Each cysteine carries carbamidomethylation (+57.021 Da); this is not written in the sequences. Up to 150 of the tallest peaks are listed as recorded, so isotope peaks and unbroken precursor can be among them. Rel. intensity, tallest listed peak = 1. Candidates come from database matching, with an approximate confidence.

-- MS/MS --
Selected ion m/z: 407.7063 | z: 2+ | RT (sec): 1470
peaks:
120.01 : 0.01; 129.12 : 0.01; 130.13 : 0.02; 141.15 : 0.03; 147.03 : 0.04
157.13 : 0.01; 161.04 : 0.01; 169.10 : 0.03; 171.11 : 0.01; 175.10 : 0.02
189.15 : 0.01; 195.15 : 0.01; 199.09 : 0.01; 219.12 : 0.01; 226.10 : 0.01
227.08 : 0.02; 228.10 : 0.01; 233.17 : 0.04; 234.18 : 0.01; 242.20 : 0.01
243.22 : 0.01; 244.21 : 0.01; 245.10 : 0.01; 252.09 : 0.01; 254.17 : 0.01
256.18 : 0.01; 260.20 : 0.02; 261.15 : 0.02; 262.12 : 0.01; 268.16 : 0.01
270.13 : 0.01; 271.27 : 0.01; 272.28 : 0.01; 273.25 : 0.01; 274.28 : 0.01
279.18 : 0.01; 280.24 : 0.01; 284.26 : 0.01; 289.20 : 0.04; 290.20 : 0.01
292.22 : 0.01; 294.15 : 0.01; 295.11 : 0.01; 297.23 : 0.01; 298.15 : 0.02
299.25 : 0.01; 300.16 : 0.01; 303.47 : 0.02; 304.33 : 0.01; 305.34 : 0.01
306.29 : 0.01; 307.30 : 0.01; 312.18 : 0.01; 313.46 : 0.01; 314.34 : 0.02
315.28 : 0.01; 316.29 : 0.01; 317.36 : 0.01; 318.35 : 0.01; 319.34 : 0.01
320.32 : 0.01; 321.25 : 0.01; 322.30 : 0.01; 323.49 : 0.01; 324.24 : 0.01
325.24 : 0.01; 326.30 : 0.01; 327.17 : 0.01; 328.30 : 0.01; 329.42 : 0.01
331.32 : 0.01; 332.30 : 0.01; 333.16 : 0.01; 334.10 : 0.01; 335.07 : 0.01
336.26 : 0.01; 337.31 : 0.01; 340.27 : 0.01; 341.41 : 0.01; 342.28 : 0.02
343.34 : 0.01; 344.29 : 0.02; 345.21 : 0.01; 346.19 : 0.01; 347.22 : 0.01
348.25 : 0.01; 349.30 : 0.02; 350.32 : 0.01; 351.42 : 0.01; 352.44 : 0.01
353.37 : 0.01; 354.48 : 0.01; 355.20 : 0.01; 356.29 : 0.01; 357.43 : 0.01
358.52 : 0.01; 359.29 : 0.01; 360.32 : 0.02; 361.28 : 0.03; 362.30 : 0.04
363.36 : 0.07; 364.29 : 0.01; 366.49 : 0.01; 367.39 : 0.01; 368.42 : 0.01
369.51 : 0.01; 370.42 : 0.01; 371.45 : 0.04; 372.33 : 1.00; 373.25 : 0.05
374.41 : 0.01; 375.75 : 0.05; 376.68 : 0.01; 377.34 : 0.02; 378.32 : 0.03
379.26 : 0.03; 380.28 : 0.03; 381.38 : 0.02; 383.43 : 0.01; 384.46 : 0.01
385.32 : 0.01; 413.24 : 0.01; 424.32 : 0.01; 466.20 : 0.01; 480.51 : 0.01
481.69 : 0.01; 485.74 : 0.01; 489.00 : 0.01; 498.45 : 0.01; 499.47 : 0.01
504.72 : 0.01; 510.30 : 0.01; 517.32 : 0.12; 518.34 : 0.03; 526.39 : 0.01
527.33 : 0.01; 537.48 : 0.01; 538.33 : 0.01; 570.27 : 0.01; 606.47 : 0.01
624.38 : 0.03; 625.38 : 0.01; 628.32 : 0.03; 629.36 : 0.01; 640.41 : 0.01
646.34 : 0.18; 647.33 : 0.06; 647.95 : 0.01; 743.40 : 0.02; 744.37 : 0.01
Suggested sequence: APEDLNR, near certain
Chemical formula: C33H55N11O13
Theoretical neutral mass: 813.3981 Da
Error: -0.0 ppm
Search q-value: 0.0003
Precursor neutral mass: 813.398 Da
Stretches of unproven order: D4-L5
Ion assignments:
a2: 141.15
b2: 169.10
y1: 175.10
y2: 289.20
b3: 298.15
y6++: 372.33
y4: 517.32
y4 isotope: 518.34
y5-H2O: 628.32
y5-H2O isotope: 629.36
y5: 646.34
y5 isotope: 647.33

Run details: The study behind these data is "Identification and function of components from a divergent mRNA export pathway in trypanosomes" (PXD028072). Source organism: Trypanosoma cruzi Dm28c. Sample conditions: strain: Dm28c; genotype: wild type. Protein digestion was performed with trypsin. Tandem mass spectra were obtained on LTQ Orbitrap XL ETD. Expect fragment mass errors of up to 0.5 m/z.